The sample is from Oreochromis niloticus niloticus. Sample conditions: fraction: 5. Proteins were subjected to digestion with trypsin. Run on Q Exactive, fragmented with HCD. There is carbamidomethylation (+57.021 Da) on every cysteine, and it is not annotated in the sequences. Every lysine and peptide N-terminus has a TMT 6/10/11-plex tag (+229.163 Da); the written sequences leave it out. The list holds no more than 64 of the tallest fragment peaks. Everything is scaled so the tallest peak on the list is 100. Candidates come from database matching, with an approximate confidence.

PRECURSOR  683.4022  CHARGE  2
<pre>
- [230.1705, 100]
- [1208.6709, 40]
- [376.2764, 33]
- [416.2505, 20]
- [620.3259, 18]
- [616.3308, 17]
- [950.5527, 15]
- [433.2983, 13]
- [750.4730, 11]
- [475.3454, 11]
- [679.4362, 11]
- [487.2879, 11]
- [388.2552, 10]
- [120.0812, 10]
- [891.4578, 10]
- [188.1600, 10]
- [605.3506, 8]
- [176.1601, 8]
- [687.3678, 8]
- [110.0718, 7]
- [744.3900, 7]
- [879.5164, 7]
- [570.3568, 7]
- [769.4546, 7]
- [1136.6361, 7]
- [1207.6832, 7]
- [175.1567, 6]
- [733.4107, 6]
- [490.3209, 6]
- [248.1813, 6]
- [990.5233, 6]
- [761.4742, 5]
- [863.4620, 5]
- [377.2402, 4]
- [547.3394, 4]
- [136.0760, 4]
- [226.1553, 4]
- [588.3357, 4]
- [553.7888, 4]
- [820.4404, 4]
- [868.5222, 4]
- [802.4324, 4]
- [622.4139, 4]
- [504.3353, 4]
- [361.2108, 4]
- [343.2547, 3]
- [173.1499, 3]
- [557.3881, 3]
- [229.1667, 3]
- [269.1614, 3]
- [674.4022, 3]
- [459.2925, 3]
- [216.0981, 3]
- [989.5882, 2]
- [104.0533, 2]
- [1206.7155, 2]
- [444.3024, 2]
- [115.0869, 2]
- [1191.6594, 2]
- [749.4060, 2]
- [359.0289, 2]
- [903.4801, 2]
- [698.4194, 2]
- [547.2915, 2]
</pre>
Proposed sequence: WAEAGFVK (99%)
PTMs: only the fixed ones; Monoisotopic mass: 1364.7858 Da; Precursor error: +2.9 ppm; Bonds covered: 7 of 7; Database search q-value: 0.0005; Source protein: Transketolase (TKTL2, A0A669DGC0); Taxon: Oreochromis niloticus; Measured neutral mass: 1364.790 Da; Peptide ends: one end was not made by the enzyme; Residues whose order the peaks leave open: none
Ions assigned:
intact tag: 230.1705
y1: 376.2764
b1: 416.2505
b3: 616.3308
y7: 950.5527
y5: 750.4730
y2: 475.3454
y4: 679.4362
b2: 487.2879
a1: 388.2552
immonium F: 120.0812
b6: 891.4578
b4: 687.3678
b5: 744.3900
y6: 879.5164
b7: 990.5233
a6: 863.4620
a3: 588.3357
y3: 622.4139
precursor-H2O++: 674.4022
a2: 459.2925